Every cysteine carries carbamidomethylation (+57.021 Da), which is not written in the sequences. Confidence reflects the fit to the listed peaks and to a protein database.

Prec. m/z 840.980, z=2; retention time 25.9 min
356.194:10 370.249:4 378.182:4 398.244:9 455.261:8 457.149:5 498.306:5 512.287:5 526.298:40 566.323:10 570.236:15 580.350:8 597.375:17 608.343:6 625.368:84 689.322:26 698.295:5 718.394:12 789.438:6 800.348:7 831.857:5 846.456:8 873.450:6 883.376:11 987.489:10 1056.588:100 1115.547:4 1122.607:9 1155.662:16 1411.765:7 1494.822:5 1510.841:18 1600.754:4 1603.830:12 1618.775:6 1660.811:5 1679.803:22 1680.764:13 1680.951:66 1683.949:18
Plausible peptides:
1. GIVGAQVPLGAGVALACK [99%]
Monoisotopic mass: 1679.9393 Da | Precursor neutral mass: 1679.945 Da | Cleavage: one end was not made by the enzyme
Explained peaks:
356.19	internal-VGAQ
370.25	a5
378.18	y3
398.24	b5
498.31	a6
526.30	b6
597.38	a7
608.34	b7-17
625.37	b7
718.39	y7
789.44	y8
846.46	y9
1056.59	y11
1155.66	y12
1411.77	y15
1510.84	y16
1680.95	parent

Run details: Proteins were proteolysed with trypsin. Tandem mass spectra were obtained on timsTOF Pro.